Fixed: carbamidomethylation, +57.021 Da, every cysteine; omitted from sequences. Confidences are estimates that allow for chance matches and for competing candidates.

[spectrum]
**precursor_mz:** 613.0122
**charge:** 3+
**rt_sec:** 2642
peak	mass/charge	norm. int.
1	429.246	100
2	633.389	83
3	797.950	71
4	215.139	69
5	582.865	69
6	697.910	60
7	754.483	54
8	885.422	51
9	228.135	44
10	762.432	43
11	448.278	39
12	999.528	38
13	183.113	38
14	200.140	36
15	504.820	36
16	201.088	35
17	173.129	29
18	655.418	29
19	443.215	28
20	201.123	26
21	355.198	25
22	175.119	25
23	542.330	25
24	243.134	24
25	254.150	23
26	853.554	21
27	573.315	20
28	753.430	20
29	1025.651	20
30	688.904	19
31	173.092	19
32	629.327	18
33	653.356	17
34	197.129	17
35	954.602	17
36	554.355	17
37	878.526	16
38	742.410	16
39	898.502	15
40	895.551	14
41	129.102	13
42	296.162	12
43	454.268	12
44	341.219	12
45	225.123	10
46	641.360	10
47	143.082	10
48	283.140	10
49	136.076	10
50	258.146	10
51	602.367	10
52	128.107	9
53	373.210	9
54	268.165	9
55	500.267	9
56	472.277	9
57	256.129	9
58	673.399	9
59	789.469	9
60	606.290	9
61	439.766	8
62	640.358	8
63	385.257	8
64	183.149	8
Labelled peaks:
175.119	y1 +R
385.257	y3 +PL
895.551	y8
448.278	y8^2+
504.820	y9^2+ +L
554.355	y10^2+ +V
582.865	y11^2+ +G
633.389	y12^2+ +T
697.910	y13^2+ +E
762.432	y14^2+ +E
797.950	y15^2+ +A
243.134	b2 +EL
443.215	b4 +AE
878.526	y8-NH3
439.766	y8-NH3^2+
688.904	y13-H2O^2+
753.430	y14-H2O^2+
225.123	b2-H2O
296.162	b3-H2O
215.139	a2
173.092	internal AE-CO
201.088	internal AE
256.129	internal PSA
258.146	internal TGV
355.198	internal PSAV
Assignment: ELAEETGVLPSAVRPLR
Confidence: very high
Other candidates: none found
Theoretical neutral mass: 1836.0105 Da | Matched intensity: 48% | Cleavages seen: 10 of 16 | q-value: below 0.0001 | Protein match: Nudix hydrolase domain-containing protein (FRAAL4822, Q0RGC5) | Position in protein: 97-113 | Protein's organism: Frankia alni | Measured neutral mass: 1836.015 Da | Residues the ladder does not order: E1-L2, P10-R14, P15-L16
Probably co-isolated: VTATVVLLPGQK (2+, m/z 613.38): b2 201.123, b4 373.210, y4 429.246, b5 472.277, y5 542.330, y6 655.418, y7 754.483, y8 853.554, y9 954.602

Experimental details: This sample is of Frankia alni ACN14a origin. Proteins briefly run into SDS-PAGE, excised as a single band, trypsin-digested; peptides analysed by nanoLC-MS/MS on a Q Exactive HF. Protease: trypsin.